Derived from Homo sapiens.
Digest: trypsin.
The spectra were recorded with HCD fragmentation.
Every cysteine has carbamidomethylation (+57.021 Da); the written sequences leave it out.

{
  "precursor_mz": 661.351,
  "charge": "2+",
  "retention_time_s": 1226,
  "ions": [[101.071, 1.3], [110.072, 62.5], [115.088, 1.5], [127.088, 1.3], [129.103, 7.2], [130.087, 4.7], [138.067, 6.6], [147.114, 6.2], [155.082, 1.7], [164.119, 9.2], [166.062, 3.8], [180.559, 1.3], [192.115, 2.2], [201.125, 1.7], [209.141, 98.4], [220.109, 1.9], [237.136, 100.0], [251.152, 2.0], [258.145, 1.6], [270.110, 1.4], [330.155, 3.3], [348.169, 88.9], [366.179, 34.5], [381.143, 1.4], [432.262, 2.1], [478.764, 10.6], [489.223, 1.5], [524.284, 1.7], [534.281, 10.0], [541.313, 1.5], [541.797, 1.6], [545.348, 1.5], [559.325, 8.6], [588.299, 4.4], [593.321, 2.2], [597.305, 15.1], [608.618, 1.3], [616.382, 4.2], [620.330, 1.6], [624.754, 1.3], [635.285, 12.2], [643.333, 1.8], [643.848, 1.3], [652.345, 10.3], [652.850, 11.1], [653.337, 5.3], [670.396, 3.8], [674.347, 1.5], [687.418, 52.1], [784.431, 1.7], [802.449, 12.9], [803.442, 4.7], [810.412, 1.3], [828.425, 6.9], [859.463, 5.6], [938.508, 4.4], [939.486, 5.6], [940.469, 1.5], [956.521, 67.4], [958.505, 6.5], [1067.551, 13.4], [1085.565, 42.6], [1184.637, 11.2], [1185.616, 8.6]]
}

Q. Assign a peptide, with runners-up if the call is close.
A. HVEPGN[Deamidated]AAIREK
Match probability: 99%
Close rivals: none

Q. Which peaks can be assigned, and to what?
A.
110.072,imm(H)
127.088,int PG-CO
129.103,y1-H2O
130.087,y1-NH3
147.114,y1
155.082,int PG
209.141,a2
237.136,b2
258.145,y2-H2O
270.110,int PGN[Deamidated]
348.169,b3-H2O
366.179,b3
432.262,y3
478.764,y9++
534.281,y10-H2O++
545.348,y4
588.299,b11++
616.382,y5
635.285,b6
652.345,prec-H2O++
652.850,prec-H2O++ iso1
670.396,y6-NH3
687.418,y6
784.431,y7-H2O
802.449,y7
859.463,y8
938.508,y9-H2O
939.486,y9-NH3
956.521,y9
1067.551,y10-H2O
1085.565,y10
1184.637,y11

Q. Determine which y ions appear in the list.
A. y1, y3, y4, y5, y6, y7, y8, y9, y10 and y11.

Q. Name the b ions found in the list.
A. b2, b3, b6 and b11.

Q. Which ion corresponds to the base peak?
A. At m/z 237.136 the ion is b2, which denotes the first 2 residues (HV), charge 1+.

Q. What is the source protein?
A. Hydroxyacylglutathione hydrolase, mitochondrial (HAGH, Q16775), residues 233 to 244.